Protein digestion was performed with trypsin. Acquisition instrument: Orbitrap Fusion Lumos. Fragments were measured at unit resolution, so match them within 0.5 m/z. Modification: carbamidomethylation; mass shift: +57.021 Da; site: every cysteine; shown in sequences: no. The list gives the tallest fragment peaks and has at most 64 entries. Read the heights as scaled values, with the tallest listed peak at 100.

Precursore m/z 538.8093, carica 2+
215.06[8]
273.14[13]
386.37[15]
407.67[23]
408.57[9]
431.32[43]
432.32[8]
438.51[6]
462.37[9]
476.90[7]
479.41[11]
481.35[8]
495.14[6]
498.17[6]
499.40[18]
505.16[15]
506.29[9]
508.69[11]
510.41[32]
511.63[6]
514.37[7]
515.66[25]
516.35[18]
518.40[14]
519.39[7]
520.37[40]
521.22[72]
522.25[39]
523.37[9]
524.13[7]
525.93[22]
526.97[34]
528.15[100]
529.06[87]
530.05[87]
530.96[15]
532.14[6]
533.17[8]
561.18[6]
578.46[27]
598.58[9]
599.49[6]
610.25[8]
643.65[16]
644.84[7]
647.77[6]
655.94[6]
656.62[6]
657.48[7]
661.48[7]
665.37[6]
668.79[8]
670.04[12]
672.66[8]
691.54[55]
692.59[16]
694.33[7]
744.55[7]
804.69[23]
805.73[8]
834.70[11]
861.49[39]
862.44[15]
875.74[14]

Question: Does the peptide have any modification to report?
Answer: Nope.

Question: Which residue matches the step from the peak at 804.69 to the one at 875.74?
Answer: They sit 71.05 apart, and that matches alanine (A) (residue mass 71.04).

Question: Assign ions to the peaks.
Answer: 479.41 -> y4; 578.46 -> y5 +V; 691.54 -> y6 +L; 804.69 -> y7 +I; 875.74 -> y8 +A; 438.51 -> y8++; 273.14 -> b3 +NSA; 386.37 -> b4 +I; 499.40 -> b5 +L; 598.58 -> b6 +V; 462.37 -> y4-NH3; 481.35 -> b5-H2O; 692.59 -> y6 isotope; 805.73 -> y7 isotope

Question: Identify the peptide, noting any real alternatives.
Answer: NSAILVFANK
Confidence: near certain
Alternative assignments: none

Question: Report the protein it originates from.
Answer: ARF family GTPase (ArfB-1, D8RTK8), residues 118 to 127.

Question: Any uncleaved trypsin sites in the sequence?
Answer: None present.